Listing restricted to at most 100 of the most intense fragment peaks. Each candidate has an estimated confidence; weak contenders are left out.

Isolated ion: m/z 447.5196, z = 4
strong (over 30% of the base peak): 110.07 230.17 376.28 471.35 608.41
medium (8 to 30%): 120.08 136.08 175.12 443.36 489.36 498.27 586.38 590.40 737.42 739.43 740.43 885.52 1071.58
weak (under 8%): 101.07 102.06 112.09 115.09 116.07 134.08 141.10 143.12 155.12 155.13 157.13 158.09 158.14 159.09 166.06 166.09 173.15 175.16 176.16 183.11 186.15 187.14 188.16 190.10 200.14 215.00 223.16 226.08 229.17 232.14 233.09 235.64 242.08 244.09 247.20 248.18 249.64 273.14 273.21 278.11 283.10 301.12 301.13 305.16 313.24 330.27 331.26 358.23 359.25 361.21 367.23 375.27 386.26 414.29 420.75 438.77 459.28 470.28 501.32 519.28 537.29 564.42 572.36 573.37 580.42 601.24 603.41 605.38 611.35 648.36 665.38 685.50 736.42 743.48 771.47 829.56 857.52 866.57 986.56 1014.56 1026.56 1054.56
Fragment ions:
* 376.28 = y1
* 489.36 = y2
* 603.41 = y3
* 471.35 = b2
* 608.41 = b3
* 771.47 = b4
* 885.52 = b5
* 1014.56 = b6
* 1071.58 = b7
* 359.25 = y1-NH3
* 586.38 = y3-NH3
* 590.40 = b3-H2O
* 1054.56 = b7-NH3
* 330.27 = a1
* 443.36 = a2
* 580.42 = a3
* 743.48 = a4
* 857.52 = a5
* 986.56 = a6
* 226.08 = int. NE-H2O
* 244.09 = int. NE
* 273.14 = int. HY-CO
* 278.11 = int. YN
* 283.10 = int. NEG-H2O
* 301.12 = int. NEG
* 301.13 = int. HY
* 102.06 = imm. E
* 110.07 = imm. H
* 136.08 = imm. Y
* 230.17 = whole tag
Best hit: K(tmt)LHYNEGLNIK(tmt) - high
PTMs: a TMT 6/10/11-plex tag on K1 and a TMT 6/10/11-plex tag on K11
Precursor error: -0.8 ppm
Intensity explained: 66%
Backbone bonds with an ion: 9 of 10
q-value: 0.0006
Observed mass: 1786.049 Da

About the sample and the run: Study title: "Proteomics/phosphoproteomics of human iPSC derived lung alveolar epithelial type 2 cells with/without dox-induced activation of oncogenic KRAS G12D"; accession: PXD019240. Derived from Homo sapiens. The enzyme used for digestion was trypsin. Data acquired on Q Exactive HF-X. Fragment m/z values are singly charged equivalents where a charge could be assigned, and as recorded otherwise.